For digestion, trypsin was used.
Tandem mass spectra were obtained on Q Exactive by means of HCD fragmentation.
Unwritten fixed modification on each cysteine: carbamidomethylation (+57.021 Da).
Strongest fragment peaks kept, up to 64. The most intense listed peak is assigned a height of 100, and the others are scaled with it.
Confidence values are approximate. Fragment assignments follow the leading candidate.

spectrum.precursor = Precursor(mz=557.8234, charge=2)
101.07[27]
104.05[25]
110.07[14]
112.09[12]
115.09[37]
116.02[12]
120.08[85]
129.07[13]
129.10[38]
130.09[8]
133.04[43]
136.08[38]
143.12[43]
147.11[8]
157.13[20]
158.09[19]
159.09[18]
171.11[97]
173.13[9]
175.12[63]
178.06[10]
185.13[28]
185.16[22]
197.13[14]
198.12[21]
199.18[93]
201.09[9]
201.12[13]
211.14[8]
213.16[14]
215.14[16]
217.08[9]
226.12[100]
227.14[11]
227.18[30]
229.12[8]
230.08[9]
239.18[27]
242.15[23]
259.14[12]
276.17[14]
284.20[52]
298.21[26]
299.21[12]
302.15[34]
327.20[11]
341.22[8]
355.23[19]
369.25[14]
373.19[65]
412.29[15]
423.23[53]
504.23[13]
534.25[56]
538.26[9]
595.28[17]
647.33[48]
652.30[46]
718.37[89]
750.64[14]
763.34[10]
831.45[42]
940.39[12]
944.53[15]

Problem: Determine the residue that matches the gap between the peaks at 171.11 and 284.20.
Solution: gap=113.09; residue=leucine or isoleucine (L/I); residue mass=113.08

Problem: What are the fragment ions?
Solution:
mz,ion
175.12,y1 +R
534.25,y5
647.33,y6 +I
718.37,y7 +A
831.45,y8 +L
944.53,y9 +L
171.11,b2 +VA
284.20,b3 +L
158.09,y1-NH3
143.12,a2
242.15,internal-AIG
298.21,internal-ALL
355.23,internal-LAIG
369.25,internal-ALLA
104.05,imm M
112.09,imm R-NH3

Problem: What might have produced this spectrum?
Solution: VALLAIGNMGR (99%)

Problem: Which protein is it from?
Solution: Receptor protein-tyrosine kinase (A0A1I8GUD0), residues 1444 to 1454; the same sequence is also encoded elsewhere (other genes: 4).

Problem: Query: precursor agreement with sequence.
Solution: The expected m/z is 557.8237, making the error -0.5 ppm.

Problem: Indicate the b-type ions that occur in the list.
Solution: b2 and b3.

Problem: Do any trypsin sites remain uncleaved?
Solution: None.